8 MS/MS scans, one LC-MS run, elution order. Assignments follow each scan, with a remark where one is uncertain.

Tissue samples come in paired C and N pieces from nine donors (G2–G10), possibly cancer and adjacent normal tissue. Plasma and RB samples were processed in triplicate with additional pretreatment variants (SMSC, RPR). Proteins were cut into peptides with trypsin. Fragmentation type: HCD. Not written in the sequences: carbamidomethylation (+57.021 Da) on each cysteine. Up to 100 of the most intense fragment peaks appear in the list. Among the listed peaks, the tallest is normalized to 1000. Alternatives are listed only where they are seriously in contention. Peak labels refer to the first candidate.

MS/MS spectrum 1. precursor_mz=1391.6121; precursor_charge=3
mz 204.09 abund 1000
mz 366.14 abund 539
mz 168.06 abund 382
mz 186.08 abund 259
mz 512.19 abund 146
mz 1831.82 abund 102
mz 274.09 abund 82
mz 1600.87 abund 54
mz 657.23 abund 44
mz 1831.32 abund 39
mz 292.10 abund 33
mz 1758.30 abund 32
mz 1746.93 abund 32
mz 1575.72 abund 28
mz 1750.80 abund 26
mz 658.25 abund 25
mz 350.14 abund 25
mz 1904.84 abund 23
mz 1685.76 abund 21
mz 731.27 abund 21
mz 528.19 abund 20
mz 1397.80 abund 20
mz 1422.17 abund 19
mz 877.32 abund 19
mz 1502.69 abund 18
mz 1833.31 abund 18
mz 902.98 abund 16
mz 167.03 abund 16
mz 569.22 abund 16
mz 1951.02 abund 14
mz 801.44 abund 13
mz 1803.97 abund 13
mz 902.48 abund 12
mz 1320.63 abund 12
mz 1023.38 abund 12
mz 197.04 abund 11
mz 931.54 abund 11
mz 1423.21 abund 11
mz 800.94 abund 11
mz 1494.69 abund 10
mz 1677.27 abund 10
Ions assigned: -
Best hit: unassigned
Neutral mass: 4171.814 Da

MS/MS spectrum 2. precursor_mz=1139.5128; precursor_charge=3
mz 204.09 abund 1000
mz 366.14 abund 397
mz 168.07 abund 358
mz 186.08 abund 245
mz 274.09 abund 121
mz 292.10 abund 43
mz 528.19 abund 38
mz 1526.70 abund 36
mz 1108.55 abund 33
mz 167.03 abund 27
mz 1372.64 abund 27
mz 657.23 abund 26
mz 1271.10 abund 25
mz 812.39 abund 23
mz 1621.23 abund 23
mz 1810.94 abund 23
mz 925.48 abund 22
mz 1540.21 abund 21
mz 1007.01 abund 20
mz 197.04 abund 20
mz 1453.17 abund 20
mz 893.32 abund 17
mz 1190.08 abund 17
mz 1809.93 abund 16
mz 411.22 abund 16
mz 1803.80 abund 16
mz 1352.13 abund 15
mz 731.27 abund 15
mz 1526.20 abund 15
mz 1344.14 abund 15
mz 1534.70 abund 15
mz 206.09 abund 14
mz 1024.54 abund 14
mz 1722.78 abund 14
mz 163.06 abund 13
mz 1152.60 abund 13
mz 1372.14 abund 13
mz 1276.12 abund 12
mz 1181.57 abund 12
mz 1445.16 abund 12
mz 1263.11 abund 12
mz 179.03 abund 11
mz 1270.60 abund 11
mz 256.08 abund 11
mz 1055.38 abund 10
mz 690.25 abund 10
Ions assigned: [(168.07, "oxonium HexNAc-2H2O"), (186.08, "oxonium HexNAc-H2O"), (204.09, "oxonium HexNAc"), (366.14, "oxonium HexHexNAc"), (411.22, "y3"), (528.19, "oxonium Hex2HexNAc"), (812.39, "y6"), (925.48, "y7"), (1007.01, "Y1(2+)"), (1024.54, "y8"), (1108.55, "Y2(2+)"), (1152.60, "y9"), (1181.57, "Y2+Fuc(2+)"), (1270.60, "Y4(2+)"), (1271.10, "Y4(2+) iso1"), (1809.93, "Y0"), (1810.94, "Y0 iso1")]
Best hit: LNDTTLQVLNTWYTK, glycosylated (about 1607 Da of glycan, composition uncertain) (high, 90%)
Neutral mass: 3415.517 Da

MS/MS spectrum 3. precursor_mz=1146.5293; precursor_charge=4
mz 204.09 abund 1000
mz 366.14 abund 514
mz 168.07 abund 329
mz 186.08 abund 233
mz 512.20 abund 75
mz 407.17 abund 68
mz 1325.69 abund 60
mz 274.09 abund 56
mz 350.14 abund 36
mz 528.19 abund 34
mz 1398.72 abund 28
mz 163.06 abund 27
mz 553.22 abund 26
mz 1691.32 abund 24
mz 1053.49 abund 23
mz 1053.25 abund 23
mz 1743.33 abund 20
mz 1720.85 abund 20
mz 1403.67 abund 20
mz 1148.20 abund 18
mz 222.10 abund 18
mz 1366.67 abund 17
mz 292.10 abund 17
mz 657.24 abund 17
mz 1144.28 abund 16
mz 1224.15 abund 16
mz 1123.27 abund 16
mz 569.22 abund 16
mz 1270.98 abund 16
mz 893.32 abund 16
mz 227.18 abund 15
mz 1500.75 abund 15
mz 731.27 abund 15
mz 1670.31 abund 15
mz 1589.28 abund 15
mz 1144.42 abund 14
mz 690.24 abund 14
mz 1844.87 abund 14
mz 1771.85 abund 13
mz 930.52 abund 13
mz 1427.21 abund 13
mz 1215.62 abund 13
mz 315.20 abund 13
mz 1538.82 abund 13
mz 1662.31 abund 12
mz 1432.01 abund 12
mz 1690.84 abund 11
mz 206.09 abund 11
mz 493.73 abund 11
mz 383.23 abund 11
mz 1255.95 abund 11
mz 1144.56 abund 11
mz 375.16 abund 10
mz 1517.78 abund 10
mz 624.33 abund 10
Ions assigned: -
Best hit: not identified
Neutral mass: 4582.088 Da

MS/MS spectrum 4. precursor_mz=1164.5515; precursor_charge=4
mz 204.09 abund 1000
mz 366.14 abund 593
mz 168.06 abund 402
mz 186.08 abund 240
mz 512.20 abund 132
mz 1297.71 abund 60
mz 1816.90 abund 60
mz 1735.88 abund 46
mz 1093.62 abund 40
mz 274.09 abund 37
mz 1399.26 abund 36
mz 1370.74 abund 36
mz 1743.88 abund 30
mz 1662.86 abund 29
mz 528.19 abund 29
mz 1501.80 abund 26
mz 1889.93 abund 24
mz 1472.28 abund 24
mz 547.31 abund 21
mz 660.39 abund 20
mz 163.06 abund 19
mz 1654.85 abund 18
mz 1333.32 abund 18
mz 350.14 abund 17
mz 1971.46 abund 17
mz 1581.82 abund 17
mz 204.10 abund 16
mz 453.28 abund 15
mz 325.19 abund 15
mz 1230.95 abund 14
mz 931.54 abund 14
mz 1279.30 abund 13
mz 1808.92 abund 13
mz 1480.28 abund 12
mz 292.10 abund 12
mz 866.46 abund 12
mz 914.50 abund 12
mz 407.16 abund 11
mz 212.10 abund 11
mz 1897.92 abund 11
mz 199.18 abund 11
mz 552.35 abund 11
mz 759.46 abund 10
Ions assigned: [(168.06, "oxonium HexNAc-2H2O"), (186.08, "oxonium HexNAc-H2O"), (199.18, "a2"), (204.09, "oxonium HexNAc"), (212.10, "internal-PN"), (274.09, "oxonium NeuAc-H2O"), (292.10, "oxonium NeuAc"), (325.19, "internal-PNL"), (366.14, "oxonium HexHexNAc"), (453.28, "internal-PNLK"), (512.20, "oxonium HexHexNAcFuc"), (528.19, "oxonium Hex2HexNAc"), (547.31, "y5"), (552.35, "internal-PNLKV"), (660.39, "y6"), (759.46, "y7"), (866.46, "b8"), (931.54, "y9"), (1093.62, "b10"), (1297.71, "Y1(2+)"), (1370.74, "Y1+Fuc(2+)"), (1399.26, "Y2(2+)"), (1472.28, "Y2+Fuc(2+)"), (1480.28, "Y3(2+)")]
Best hit: IIEGEPNLKVPGN(HexNAc5Hex5Fuc1NeuAc1)VTAVLGETLK selected as M+1 (high, 90%)
Monoisotopic mass: 4653.1564 Da
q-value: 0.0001
Neutral mass: 4654.177 Da (M+1 peak)
Order not shown by the fragments: I1-L8, K9-V10, P11-V14, T15-A16, G19-K23

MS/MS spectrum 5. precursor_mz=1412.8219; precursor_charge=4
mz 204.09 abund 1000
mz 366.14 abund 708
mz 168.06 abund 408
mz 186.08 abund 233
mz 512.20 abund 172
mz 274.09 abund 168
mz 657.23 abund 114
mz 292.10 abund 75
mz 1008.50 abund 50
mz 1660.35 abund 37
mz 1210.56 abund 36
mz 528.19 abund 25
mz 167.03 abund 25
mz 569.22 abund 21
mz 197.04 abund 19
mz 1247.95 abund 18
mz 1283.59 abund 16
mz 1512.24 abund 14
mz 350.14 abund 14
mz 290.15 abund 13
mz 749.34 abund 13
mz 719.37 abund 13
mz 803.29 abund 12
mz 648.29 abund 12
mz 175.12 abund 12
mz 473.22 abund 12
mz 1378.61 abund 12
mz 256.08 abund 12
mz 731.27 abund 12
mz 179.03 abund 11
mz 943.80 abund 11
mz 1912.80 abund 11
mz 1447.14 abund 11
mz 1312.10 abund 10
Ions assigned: -
Best hit: none found
Neutral mass: 5647.258 Da

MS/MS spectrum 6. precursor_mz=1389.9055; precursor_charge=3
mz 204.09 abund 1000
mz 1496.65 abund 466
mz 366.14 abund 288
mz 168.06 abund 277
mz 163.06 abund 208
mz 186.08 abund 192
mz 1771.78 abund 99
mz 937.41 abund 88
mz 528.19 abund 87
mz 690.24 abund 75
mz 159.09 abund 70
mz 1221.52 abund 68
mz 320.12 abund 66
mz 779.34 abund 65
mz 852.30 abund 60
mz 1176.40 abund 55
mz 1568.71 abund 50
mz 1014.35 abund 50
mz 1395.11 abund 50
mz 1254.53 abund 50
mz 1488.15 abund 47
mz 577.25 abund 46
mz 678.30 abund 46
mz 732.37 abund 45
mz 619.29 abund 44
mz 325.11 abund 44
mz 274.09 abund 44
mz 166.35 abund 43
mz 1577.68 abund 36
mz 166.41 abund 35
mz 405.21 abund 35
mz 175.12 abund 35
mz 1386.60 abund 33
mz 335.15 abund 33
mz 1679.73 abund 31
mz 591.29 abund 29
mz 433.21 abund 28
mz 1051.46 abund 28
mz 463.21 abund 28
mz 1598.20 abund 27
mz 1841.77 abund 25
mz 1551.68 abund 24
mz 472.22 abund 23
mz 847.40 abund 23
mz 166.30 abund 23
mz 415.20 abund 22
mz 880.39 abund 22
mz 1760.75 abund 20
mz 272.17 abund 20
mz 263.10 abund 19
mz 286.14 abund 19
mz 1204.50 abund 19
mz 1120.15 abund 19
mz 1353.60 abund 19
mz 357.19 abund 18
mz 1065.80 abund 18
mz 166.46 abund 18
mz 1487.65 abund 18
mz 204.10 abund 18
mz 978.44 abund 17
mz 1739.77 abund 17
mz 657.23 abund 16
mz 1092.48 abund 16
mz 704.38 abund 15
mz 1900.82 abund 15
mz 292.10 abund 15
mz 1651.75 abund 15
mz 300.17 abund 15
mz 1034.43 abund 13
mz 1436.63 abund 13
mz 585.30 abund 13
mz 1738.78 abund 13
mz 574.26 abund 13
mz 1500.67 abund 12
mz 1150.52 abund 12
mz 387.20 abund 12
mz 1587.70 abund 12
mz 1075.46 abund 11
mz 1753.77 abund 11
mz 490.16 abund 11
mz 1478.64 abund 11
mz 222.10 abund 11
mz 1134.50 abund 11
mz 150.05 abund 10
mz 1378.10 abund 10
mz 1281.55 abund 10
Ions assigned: [(159.09, "imm. W"), (168.06, "oxonium HexNAc-2H2O"), (175.12, "y1"), (186.08, "oxonium HexNAc-H2O"), (204.09, "oxonium HexNAc"), (263.10, "b2"), (272.17, "internal-LW-CO"), (286.14, "internal-DGL"), (300.17, "internal-LW"), (320.12, "b3"), (335.15, "y2"), (357.19, "internal-GLW"), (366.14, "oxonium HexHexNAc"), (405.21, "a4"), (415.20, "b4-H2O"), (433.21, "b4"), (463.21, "y3"), (472.22, "internal-DGLW"), (490.16, "internal-DMNE"), (528.19, "oxonium Hex2HexNAc"), (577.25, "y4"), (591.29, "a5"), (619.29, "b5"), (678.30, "y5"), (704.38, "a6"), (732.37, "b6"), (779.34, "y6"), (847.40, "b7"), (880.39, "y7"), (937.41, "y8"), (978.44, "b8"), (1034.43, "y9-NH3"), (1051.46, "y9"), (1065.80, "Y2(3+)"), (1075.46, "b9-NH3"), (1092.48, "b9"), (1150.52, "y10"), (1204.50, "b10-NH3"), (1221.52, "b10"), (1395.11, "Y0(2+)"), (1496.65, "Y1(2+)"), (1551.68, "y14-NH3"), (1568.71, "y14"), (1598.20, "Y2(2+)"), (1679.73, "y15-H2O"), (1738.78, "b15")]
Best hit: FDGLWIDMNEPSSFVNGTTTNQCR carrying about 1378 Da of N-glycan of unsettled composition (high, 90%)
Neutral mass: 4166.695 Da

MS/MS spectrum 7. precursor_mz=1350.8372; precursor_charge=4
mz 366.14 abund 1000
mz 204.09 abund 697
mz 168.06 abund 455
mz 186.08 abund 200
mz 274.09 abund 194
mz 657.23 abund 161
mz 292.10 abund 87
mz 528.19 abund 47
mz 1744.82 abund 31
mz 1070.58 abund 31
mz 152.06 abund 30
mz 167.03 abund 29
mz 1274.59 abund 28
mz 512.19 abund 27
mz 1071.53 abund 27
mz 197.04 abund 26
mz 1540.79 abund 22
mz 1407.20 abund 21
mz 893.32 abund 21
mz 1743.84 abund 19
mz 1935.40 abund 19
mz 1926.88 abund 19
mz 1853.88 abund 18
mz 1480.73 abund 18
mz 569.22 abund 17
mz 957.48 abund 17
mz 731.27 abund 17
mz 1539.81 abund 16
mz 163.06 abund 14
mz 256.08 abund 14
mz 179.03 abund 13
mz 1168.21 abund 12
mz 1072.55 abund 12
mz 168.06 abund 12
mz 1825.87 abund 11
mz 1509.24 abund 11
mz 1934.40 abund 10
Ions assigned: -
Best hit: unidentified
Neutral mass: 5399.320 Da

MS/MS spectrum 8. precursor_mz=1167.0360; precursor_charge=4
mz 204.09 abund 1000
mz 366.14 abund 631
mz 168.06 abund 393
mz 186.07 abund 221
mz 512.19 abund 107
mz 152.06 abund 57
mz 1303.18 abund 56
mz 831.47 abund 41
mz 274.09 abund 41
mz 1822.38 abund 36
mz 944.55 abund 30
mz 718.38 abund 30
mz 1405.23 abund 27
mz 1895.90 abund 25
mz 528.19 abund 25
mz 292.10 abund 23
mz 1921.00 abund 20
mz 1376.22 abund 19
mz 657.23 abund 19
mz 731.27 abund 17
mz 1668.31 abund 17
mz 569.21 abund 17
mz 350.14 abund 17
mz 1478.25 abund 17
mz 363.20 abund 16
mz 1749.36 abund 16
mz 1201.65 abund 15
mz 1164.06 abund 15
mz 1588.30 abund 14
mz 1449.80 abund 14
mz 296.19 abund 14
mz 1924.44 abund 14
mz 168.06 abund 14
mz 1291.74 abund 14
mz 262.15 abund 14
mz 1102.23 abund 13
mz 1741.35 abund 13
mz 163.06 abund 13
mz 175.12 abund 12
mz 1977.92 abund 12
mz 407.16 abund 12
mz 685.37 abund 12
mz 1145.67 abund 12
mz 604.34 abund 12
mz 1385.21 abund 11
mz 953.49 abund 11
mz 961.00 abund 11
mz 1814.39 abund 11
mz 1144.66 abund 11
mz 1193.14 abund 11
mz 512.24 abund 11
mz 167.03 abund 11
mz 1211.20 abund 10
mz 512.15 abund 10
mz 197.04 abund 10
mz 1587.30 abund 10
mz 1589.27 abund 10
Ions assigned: [(168.06, "oxonium HexNAc-2H2O"), (175.12, "y1"), (186.07, "oxonium HexNAc-H2O"), (204.09, "oxonium HexNAc"), (262.15, "y2"), (274.09, "oxonium NeuAc-H2O"), (292.10, "oxonium NeuAc"), (296.19, "b3-H2O"), (363.20, "y3"), (366.14, "oxonium HexHexNAc"), (512.19, "oxonium HexHexNAcFuc"), (528.19, "oxonium Hex2HexNAc"), (604.34, "y5"), (657.23, "oxonium HexHexNAcNeuAc"), (685.37, "b6"), (718.38, "y6"), (831.47, "y7"), (944.55, "y8"), (953.49, "b9"), (1144.66, "y10"), (1145.67, "y10 iso1"), (1201.65, "Y0(2+)"), (1291.74, "y11"), (1303.18, "Y1(2+)"), (1376.22, "Y1+Fuc(2+)"), (1449.80, "y13")]
Best hit: LSLLEEPGN(HexNAc5Hex5Fuc1NeuAc1)GTFTVILNQLTSR (high, 90%)
Monoisotopic mass: 4664.0996 Da
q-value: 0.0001
Neutral mass: 4664.115 Da
Order not shown by the fragments: L1-E6, P7-N9, G10-T11, T13-V14, Q18-L19